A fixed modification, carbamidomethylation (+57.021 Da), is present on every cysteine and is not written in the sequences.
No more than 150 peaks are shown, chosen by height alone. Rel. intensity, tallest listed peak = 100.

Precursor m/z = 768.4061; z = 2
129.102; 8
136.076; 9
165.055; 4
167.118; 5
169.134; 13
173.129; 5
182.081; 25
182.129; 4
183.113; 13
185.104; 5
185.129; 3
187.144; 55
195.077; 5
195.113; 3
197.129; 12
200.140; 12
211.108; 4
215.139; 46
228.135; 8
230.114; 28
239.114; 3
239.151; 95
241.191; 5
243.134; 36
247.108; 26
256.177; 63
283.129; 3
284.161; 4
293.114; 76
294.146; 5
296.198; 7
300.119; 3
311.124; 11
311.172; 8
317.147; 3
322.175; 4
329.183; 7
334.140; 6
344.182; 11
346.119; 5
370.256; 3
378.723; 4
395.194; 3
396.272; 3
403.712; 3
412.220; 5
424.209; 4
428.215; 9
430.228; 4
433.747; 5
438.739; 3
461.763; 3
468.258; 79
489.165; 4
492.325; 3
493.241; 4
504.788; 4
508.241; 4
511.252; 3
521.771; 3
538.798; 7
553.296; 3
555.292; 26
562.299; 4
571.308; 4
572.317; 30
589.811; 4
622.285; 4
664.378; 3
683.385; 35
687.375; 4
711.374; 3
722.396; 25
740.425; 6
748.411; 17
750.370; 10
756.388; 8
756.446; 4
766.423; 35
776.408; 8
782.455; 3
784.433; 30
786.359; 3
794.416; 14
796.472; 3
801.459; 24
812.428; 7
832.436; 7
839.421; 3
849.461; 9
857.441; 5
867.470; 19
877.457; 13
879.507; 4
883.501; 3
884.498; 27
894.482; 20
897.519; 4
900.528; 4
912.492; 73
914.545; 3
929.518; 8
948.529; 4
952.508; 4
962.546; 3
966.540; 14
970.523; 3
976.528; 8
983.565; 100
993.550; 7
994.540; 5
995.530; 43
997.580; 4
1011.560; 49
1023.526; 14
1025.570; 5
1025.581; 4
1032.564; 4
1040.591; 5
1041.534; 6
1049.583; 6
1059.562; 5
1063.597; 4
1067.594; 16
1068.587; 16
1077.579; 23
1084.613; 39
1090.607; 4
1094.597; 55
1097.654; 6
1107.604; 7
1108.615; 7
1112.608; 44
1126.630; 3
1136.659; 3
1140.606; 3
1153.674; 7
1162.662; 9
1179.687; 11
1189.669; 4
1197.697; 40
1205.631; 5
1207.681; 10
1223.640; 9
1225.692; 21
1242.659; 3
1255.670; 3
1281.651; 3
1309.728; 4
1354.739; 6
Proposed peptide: VRPDSKTQVTIEY 99%
Mods: none
Chemical formula: C67H110N18O23
Calculated monoisotopic mass: 1534.7991 Da
Mass error: -1.0 ppm
Precursor neutral mass: 1534.798 Da
Stretches of unproven order: V1-R2, P3-D4
Ion assignments:
y1+ 182.08
y2+ 311.12
y3+ 424.21
b2+ 256.18
b4+ 468.26
b5+ 555.29
b6+ 683.39
b7+ 784.43
b8+ 912.49
b9+ 1011.56
b10+ 1112.61
b11+ 1225.69
b12+ 1354.74
y2-H2O+ 293.11
b2-NH3+ 239.15
b7-H2O+ 766.42
b8-H2O+ 894.48
b9-H2O+ 993.55
b9-NH3+ 994.54
b10-H2O+ 1094.60
b11-H2O+ 1207.68
a8+ 884.50
a9+ 983.57
a10+ 1084.61
a11+ 1197.70
internal-TI-CO 187.14
internal-TI-H2O 197.13
internal-QV-CO 200.14
internal-TI 215.14
internal-QV 228.14
internal-TQ 230.11
internal-IE 243.13
internal-PDS 300.12
internal-TQV-H2O 311.17
internal-TQV 329.18
internal-TIE 344.18
internal-PDSK 428.22
internal-TQVT 430.23
immonium Y 136.08

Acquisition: Sample: Caenorhabditis elegans. Experimental condition: strain: syp-4::ha(ie29); gfp::cosa-1(meIs8); genotype: HA-tagged SYP-4, GFP-tagged COSA-1; material: meiotic nuclei from germline; time: young adult (48 hours after L1); medium: peptone-enriched nematode growth medium with E. coli OP50; treatment: bait: anti-HA antibody (SYP-4::HA); extract: anti-HA immunoprecipitation, in-gel digestion. The proteins were cleaved with chymotrypsin.